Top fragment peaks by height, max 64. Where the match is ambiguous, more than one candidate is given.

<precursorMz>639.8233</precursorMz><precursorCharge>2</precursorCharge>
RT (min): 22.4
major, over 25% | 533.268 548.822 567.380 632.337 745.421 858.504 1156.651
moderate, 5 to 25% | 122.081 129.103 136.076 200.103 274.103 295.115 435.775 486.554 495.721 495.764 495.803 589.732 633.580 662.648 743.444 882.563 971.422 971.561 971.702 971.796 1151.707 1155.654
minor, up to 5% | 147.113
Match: SGEM[Oxidation]LLVGETAR [0.90]
Mods: oxidation on M4
Chemical formula: C52H91N15O20S
Theoretical neutral mass: 1277.6286 Da
Intensity explained: 32%
Bonds covered: 5 of 11
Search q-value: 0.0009
Protein: Uncharacterized protein (SS50377_14225, V6LLT6)
Neutral mass: 1277.632 Da
Residues the ladder does not order: S1-E3, G8-R12
Explained peaks:
* 274.103 = b3
* 533.268 = y5
* 632.337 = y6
* 745.421 = y7
* 858.504 = y8

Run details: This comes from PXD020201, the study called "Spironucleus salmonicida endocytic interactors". In terms of species, the sample is from Spironucleus salmonicida. Conditions of this sample: extract: native anti-HA co-immunoprecipitation eluate. Digestion was done with trypsin. Spectra from Orbitrap Fusion Lumos.